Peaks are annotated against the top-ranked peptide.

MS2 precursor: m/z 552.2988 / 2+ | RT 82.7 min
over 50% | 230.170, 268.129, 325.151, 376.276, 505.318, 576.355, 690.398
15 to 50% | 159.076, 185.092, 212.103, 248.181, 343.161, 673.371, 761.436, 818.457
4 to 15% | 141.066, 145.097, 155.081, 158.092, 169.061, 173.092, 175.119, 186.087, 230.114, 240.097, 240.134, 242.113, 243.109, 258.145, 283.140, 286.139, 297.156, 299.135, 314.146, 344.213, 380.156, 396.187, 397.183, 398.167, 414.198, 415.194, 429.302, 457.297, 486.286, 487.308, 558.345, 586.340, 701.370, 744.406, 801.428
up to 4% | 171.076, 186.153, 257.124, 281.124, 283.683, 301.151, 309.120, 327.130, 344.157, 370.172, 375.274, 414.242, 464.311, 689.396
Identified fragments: 376.276 y1, 505.318 y2, 576.355 y3, 690.398 y4, 761.436 y5, 818.457 y6, 185.092 b2, 286.139 b3, 343.161 b4, 414.198 b5, 487.308 y2-H2O, 558.345 y3-H2O, 673.371 y4-NH3, 744.406 y5-NH3, 801.428 y6-NH3, 268.129 b3-H2O, 325.151 b4-H2O, 396.187 b5-H2O, 258.145 a3, 141.066 internal TG-H2O, 145.097 internal AT-CO, 155.081 internal AT-H2O, 158.092 internal AN-CO, 159.076 internal TG, 173.092 internal AT, 186.087 internal AN, 212.103 internal ATG-H2O, 230.114 internal ATG, 243.109 internal GAN, 257.124 internal ANA, 301.151 internal ATGA, 314.146 internal GANA, 344.157 internal TGAN, 230.170 cleaved tag
Interpretation: (+42.01)-AATGANAEK(+229.16) 99%
PTMs: acetylation on the N-terminus and a TMT 6/10/11-plex tag on K9
Elemental formula: C43[13C]4H79N12[15N]O17
Mass error: +0.8 ppm
Bonds covered: 7 of 8
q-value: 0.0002
Observed mass: 1102.583 Da
Order not fixed by the main ion series: A1-A2

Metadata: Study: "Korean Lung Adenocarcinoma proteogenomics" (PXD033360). Organism(s): Homo sapiens. Recorded for this sample: material: lung tissue; clinical group: never-smoker lung adenocarcinoma without EGFR or ALK alteration; extract: tryptic peptides, high-pH reversed-phase fraction, global proteome; fraction: 4. Peptides were generated by digestion with trypsin. These are HCD spectra acquired on Q Exactive.